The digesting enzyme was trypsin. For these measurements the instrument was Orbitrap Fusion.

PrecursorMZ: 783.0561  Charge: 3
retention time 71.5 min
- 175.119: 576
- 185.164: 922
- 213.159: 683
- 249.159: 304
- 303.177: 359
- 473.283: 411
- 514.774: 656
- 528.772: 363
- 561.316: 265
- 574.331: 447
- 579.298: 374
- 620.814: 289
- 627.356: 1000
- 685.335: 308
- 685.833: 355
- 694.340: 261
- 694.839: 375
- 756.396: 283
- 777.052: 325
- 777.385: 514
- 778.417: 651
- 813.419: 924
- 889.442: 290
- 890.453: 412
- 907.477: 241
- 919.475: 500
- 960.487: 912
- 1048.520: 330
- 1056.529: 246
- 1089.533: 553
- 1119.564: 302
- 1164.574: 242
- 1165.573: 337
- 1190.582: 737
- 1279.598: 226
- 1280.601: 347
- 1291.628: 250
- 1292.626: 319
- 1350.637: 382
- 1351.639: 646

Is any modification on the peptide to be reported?
No modifications to list.

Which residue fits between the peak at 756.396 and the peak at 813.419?
The spacing comes out at 57.023. That corresponds to glycine (G), residue mass 57.021.

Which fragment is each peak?
175.119 (y1 +R), 303.177 (y2 +Q), 473.283 (y4 +AV), 627.356 (y6 +GP), 756.396 (y7 +E), 813.419 (y8 +G), 960.487 (y9 +F), 1089.533 (y10 +E), 1190.582 (y11 +T), 1291.628 (y12 +T), 561.316 (b4), 919.475 (b8), 1056.529 (b9 +H), 528.772 (b9^2), 579.298 (b10^2 +T), 694.340 (b12^2 +TE), 620.814 (b11-H2O^2), 685.335 (b12-H2O^2), 685.833 (b12-NH3^2), 249.159 (a2), 777.052 (precursor-H2O^3), 777.385 (precursor-NH3^3), 694.839 (b12^2+i), 1292.626 (y12+i)

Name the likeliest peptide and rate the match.
IYQRPFGGHTTEFGEGPAVQR - very high
Likely also present: LVADGSNQGFTGLQR (2+), giving 213.159 (b2), 574.331 (y5), 778.417 (y7), 1164.574 (y11), 1279.598 (y12), 1350.637 (y13)